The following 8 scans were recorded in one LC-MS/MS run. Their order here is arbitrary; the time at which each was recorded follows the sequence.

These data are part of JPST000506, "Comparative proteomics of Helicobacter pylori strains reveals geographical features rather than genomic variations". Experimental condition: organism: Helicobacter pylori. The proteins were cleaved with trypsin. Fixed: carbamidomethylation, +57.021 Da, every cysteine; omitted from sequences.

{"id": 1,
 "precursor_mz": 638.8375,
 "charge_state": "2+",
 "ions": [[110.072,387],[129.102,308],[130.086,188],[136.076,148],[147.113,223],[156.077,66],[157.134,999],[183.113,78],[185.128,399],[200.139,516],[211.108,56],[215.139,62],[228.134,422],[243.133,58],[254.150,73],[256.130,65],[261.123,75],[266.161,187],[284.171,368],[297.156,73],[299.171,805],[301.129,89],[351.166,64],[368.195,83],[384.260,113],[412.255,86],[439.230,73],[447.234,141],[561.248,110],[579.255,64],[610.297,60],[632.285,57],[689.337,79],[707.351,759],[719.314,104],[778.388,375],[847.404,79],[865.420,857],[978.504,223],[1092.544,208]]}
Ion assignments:
* 147.113 = y1
* 284.171 = y2
* 447.234 = y3
* 610.297 = y4
* 707.351 = y5
* 778.388 = y6
* 865.420 = y7
* 978.504 = y8
* 1092.544 = y9
* 185.128 = b2
* 299.171 = b3
* 412.255 = b4
* 129.102 = y1-H2O
* 130.086 = y1-NH3
* 266.161 = y2-H2O
* 847.404 = y7-H2O
* 157.134 = a2
* 384.260 = a4
* 200.139 = int LN-CO
* 228.134 = int LN
* 256.130 = int SAP
* 261.123 = int PY
* 301.129 = int YH
* 561.248 = int PYYH
* 110.072 = Imm-H
* 136.076 = Imm-Y
Top candidate: ALNLSAPYYHK
Confidence: secure
Retention time: 92.2 min

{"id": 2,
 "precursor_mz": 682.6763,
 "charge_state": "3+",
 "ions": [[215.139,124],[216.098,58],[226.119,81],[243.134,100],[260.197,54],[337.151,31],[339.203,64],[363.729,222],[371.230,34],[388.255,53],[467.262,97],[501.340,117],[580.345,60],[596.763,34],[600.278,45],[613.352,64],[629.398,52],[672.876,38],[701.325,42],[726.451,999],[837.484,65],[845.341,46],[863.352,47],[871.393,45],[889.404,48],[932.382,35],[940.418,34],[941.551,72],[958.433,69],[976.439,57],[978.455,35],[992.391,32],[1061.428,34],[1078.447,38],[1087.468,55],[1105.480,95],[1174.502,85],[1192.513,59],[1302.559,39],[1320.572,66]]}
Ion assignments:
* 260.197 = y2
* 388.255 = y3
* 501.340 = y4
* 629.398 = y5
* 726.451 = y6
* 363.729 = y6^2
* 941.551 = y8
* 243.134 = b2
* 600.278 = b5
* 701.325 = b6
* 889.404 = b8
* 976.439 = b9
* 1105.480 = b10
* 1192.513 = b11
* 596.763 = b11^2
* 1320.572 = b12
* 371.230 = y3-NH3
* 837.484 = y7-NH3
* 871.393 = b8-H2O
* 958.433 = b9-H2O
* 1087.468 = b10-H2O
* 1174.502 = b11-H2O
* 1302.559 = b12-H2O
* 215.139 = a2
* 216.098 = int SQ
* 226.119 = int QP
* 339.203 = int PQL
* 467.262 = int QPQL
* 580.345 = int PQLQL
Top candidate: IEGYHTSTSESQPQLQLK
Confidence: secure
Retention time: 75.0 min

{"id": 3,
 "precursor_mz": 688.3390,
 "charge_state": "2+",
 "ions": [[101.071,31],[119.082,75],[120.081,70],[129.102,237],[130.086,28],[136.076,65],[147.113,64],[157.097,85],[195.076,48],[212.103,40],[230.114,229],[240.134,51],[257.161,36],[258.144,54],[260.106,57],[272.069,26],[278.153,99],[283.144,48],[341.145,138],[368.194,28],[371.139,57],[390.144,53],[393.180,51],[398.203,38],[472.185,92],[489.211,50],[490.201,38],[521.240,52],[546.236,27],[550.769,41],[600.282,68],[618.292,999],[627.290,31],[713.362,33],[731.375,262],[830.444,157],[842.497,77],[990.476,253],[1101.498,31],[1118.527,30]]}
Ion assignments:
* 147.113 = y1
* 278.153 = y2
* 393.180 = y3
* 521.240 = y5
* 618.292 = y6
* 731.375 = y7
* 830.444 = y8
* 990.476 = y9
* 1118.527 = y10
* 157.097 = b2
* 258.144 = b3
* 546.236 = b5
* 130.086 = y1-NH3
* 600.282 = y6-H2O
* 713.362 = y7-H2O
* 1101.498 = y10-NH3
* 550.769 = y10-H2O^2
* 240.134 = b3-H2O
* 368.194 = b4-H2O
* 627.290 = b6-H2O
* 129.102 = a2
* 212.103 = int TQ-H2O
* 230.114 = int TQ
* 260.106 = int CV
* 341.145 = int PGAD
* 390.144 = int TQC
* 472.185 = int PGADM
* 489.211 = int VTQC
* 101.071 = Imm-Q
Top candidate: GVTQCVIPGADMK
Confidence: secure
Retention time: 94.1 min

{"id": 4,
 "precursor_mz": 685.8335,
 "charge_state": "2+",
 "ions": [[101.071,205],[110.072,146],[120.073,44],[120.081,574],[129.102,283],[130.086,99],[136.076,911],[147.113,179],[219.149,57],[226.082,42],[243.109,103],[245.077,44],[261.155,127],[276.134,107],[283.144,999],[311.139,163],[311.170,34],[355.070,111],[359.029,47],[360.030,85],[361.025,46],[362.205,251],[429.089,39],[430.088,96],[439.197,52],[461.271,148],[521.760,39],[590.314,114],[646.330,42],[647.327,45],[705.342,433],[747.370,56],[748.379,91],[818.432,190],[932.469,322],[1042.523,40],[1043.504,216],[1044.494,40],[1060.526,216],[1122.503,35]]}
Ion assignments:
* 147.113 = y1
* 261.155 = y2
* 362.205 = y3
* 461.271 = y4
* 590.314 = y5
* 705.342 = y6
* 818.432 = y7
* 932.469 = y8
* 1060.526 = y9
* 311.139 = b2
* 439.197 = b3
* 129.102 = y1-H2O
* 130.086 = y1-NH3
* 1042.523 = y9-H2O
* 1043.504 = y9-NH3
* 521.760 = y9-H2O^2
* 283.144 = a2
* 243.109 = int QN
* 245.077 = int DE
* 276.134 = int FQ
* 101.071 = Imm-Q
* 120.081 = Imm-F
* 136.076 = Imm-Y
Top candidate: YFQNIDEVTNK
Confidence: secure
Retention time: 93.9 min

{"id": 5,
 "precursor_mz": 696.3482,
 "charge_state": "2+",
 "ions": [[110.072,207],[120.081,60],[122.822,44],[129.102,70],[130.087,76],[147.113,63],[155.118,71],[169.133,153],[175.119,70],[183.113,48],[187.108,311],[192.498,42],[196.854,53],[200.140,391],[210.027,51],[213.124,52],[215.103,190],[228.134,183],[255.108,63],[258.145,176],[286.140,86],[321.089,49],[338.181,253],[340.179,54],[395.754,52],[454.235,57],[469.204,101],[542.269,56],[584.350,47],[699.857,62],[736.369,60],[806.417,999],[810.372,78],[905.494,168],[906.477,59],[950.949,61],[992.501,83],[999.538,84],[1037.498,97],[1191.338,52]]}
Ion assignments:
* 147.113 = y1
* 806.417 = y7
* 905.494 = y8
* 215.103 = b2
* 286.140 = b3
* 129.102 = y1-H2O
* 130.087 = y1-NH3
* 469.204 = b5-H2O
* 187.108 = a2
* 258.145 = a3
* 120.081 = Imm-F
Top candidate: DVANSVPSFGDRK
Confidence: secure
Retention time: 64.6 min

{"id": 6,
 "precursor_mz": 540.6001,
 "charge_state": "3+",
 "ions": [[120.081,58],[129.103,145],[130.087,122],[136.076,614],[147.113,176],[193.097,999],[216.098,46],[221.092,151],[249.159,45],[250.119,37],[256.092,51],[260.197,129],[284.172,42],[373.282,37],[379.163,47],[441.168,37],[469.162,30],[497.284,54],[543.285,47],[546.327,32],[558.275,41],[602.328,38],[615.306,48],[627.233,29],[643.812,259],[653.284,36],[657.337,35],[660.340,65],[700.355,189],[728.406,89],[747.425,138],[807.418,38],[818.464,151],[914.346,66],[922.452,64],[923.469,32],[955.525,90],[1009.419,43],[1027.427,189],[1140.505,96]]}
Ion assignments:
* 147.113 = y1
* 260.197 = y2
* 373.282 = y3
* 747.425 = y7
* 818.464 = y8
* 955.525 = y9
* 558.275 = y10^2
* 615.306 = y11^2
* 643.812 = y12^2
* 700.355 = y13^2
* 221.092 = b2
* 129.103 = y1-H2O
* 130.087 = y1-NH3
* 193.097 = a2
* 216.098 = int ASG
* 469.162 = int GNCH
* 136.076 = Imm-Y
Top candidate: GYLGNCHASGTEIIK
Confidence: secure
Retention time: 56.1 min

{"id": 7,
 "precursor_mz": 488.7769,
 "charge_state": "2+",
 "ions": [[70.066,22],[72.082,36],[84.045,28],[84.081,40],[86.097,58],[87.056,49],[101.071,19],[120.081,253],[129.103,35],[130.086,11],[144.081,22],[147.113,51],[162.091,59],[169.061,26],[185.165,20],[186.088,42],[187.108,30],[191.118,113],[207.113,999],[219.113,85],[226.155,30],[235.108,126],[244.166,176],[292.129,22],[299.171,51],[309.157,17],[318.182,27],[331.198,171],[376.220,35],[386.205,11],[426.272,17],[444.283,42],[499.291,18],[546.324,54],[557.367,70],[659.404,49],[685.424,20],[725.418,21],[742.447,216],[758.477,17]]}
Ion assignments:
* 147.113 = y1
* 244.166 = y2
* 331.198 = y3
* 444.283 = y4
* 557.367 = y5
* 685.424 = y6
* 742.447 = y7
* 235.108 = b2
* 292.129 = b3
* 129.103 = y1-H2O
* 130.086 = y1-NH3
* 226.155 = y2-H2O
* 426.272 = y4-H2O
* 725.418 = y7-NH3
* 207.113 = a2
* 186.088 = int GQ
* 299.171 = int GQL
* 70.066 = Imm-P
* 84.045 = Imm-Q-NH3
* 84.081 = Imm-K-NH3
* 86.097 = Imm-L/I
* 101.071 = Imm-Q
* 120.081 = Imm-F
Top candidate: SFGQLLSPK
Confidence: secure
Retention time: 117.2 min

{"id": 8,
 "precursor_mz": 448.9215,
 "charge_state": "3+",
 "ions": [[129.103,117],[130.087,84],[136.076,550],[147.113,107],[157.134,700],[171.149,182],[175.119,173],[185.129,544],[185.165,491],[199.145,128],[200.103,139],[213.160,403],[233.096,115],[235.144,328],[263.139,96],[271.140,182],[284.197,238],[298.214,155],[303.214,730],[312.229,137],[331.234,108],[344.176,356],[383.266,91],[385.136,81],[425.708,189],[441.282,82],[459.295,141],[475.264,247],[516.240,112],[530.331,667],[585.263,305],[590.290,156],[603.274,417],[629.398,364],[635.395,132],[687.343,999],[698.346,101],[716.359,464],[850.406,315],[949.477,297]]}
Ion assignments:
* 147.113 = y1
* 331.234 = y3
* 459.295 = y4
* 530.331 = y5
* 629.398 = y6
* 516.240 = b4
* 603.274 = b5
* 716.359 = b6
* 129.103 = y1-H2O
* 130.087 = y1-NH3
* 441.282 = y4-H2O
* 585.263 = b5-H2O
* 698.346 = b6-H2O
* 271.140 = int AQA
* 284.197 = int LVA
Top candidate: ERTESLVAQALK
Confidence: secure
Probable second peptide in the scan: IALVVYPDGDKR (3+), giving y1 175.119, b2 185.129, b3 298.214, y2 303.214, y4 475.264, y5 590.290, y6 687.343, y7 850.406, y8 949.477
Retention time: 91.8 min